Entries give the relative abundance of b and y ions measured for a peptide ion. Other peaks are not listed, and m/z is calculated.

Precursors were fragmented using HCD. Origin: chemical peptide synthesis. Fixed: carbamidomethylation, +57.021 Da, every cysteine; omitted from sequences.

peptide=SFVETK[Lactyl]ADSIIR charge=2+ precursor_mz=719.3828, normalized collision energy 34
175.119 457 y1
235.108 927 b2
288.203 141 y2
334.176 154 b3
401.287 38 y3
437.753 34 y7++
463.219 49 b4
488.277 72 y8++
488.319 365 y4
564.266 25 b5
603.346 281 y5
674.383 653 y6
874.499 450 y7
975.547 878 y8
1104.589 999 y9
1203.658 365 y10

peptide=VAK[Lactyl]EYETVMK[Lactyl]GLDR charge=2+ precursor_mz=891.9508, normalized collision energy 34
171.113 128 b2
175.119 999 y1
290.146 115 y2
371.229 690 b3
460.251 417 y4
500.271 97 b4
660.367 316 y5
791.408 411 y6
890.476 271 y7
991.524 553 y8
1120.567 529 y9
1283.630 952 y10
1412.673 605 y11
1612.789 62 y12

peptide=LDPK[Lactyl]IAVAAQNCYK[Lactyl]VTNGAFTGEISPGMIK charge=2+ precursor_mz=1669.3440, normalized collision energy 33
229.118 72 b2
260.197 84 y2
391.237 111 y3
448.259 90 y4
526.287 621 b4
545.312 999 y5
632.344 720 y6
639.371 296 b5
710.408 483 b6
745.428 212 y7
809.477 354 b7
880.514 231 b8
931.492 347 y9
951.551 104 b9
1032.539 223 y10
1179.608 184 y11
1250.645 87 y12
1307.666 213 y13
1421.709 112 y14
1522.757 175 y15
1621.825 92 y16

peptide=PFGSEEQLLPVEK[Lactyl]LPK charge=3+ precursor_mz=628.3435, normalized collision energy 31
147.113 54 y1
244.166 153 y2
245.128 23 b2
357.250 51 y3
389.182 84 b4
441.768 393 y7++
518.225 123 b5
557.366 65 y4
647.267 144 b6
686.408 165 y5
775.326 465 b7
785.477 97 y6
882.529 999 y7
888.410 333 b8
995.614 40 y8
1001.494 31 b9
1108.698 7 y9
1197.615 2 b11
1326.658 4 b12

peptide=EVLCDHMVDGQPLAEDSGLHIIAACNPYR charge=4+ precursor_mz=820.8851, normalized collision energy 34
175.119 152 y1
229.118 192 b2
338.182 21 y2
342.202 12 b3
435.235 126 y3
539.279 14 y9++
549.278 75 y4
550.231 16 b9++
578.742 15 b10++
607.809 131 y10++
642.771 21 b11++
666.335 105 y18+++
691.297 20 b12++
692.861 13 y12++
709.309 150 y5
736.377 162 y13++
754.319 72 b6
780.346 282 y6
793.891 121 y14++
799.394 110 y22+++
851.383 580 y7
858.412 164 y15++
885.359 125 b7
893.931 667 y16++
950.473 235 y17++
964.467 999 y8
984.428 170 b8
998.999 502 y18++
1018.141 24 y27+++
1077.551 541 y9
1091.539 17 y20++
1099.455 112 b9
1149.053 23 y21++
1156.476 166 b10
1198.587 30 y22++
1214.610 392 y10
1284.535 423 b11
1327.694 24 y11
1384.715 61 y12
1471.747 87 y13
1586.774 42 y14
1715.817 26 y15
1786.854 18 y16

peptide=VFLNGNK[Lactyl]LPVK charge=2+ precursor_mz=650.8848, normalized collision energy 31
147.113 256 y1
246.181 47 y2
247.144 999 b2
328.721 11 y5++
343.234 619 y3
360.228 61 b3
423.229 17 b7++
456.318 153 y4
471.274 32 y8++
527.816 77 y9++
531.293 37 b5
645.336 8 b6
656.434 99 y5
770.477 128 y6
827.499 353 y7
845.452 62 b7
941.541 510 y8
958.536 13 b8
1054.625 364 y9
1154.657 7 b10
1201.694 43 y10

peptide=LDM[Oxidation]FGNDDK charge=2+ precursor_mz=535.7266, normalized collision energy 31
147.113 632 y1
229.118 498 b2
262.140 581 y2
274.619 11 y5++
348.153 80 y6++
376.154 396 b3
377.167 218 y3
421.671 206 y7++
479.185 105 y8++
491.210 240 y4
523.222 10 b4
548.231 844 y5
580.244 21 b5
695.299 999 y6
842.335 458 y7
957.362 603 y8

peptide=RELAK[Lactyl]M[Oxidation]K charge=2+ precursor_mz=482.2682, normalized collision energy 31
147.113 595 y1
286.151 103 b2
294.148 376 y2
335.698 380 b5++
399.235 174 b3
409.215 86 b6++
470.272 388 b4
494.264 74 y3
565.301 45 y4
670.388 999 b5
678.385 25 y5
807.428 44 y6
817.424 243 b6

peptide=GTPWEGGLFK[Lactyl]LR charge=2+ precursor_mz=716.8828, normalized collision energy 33
159.076 19 b2
175.119 98 y1
256.129 18 b3
288.203 57 y2
442.208 9 b4
488.319 51 y3
571.251 15 b5
589.322 20 y9++
635.388 151 y4
637.848 227 y10++
748.472 52 y5
805.493 137 y6
862.515 891 y7
991.557 999 y8
1177.636 422 y9
1274.689 114 y10

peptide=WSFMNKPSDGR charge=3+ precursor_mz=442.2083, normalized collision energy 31
174.087 12 y3++
175.119 294 y1
232.140 441 y2
266.130 212 y5++
274.119 82 b2
330.177 56 y6++
347.167 39 y3
387.199 97 y7++
434.199 168 y4
452.719 160 y8++
526.253 187 y9++
531.252 999 y5
569.769 161 y10++
659.347 189 y6
666.270 16 b5
773.390 161 y7
904.431 77 y8

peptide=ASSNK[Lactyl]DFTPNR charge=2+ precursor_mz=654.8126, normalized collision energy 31
159.076 151 b2
175.119 291 y1
289.162 68 y2
360.151 60 b4
386.215 999 y3
462.209 7 b8++
475.241 32 y7++
487.262 522 y4
532.262 15 y8++
560.267 60 b5
567.757 5 b10++
575.778 15 y9++
619.294 63 y10++
634.331 440 y5
675.294 16 b6
749.358 690 y6
822.363 22 b7
923.411 23 b8
949.474 319 y7
1020.463 5 b9
1063.517 138 y8
1134.506 23 b10
1150.549 113 y9
1237.581 15 y10

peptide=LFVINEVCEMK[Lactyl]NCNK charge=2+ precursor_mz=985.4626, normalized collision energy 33
147.113 261 y1
261.156 626 y2
261.160 626 b2
360.228 202 b3
716.398 999 b6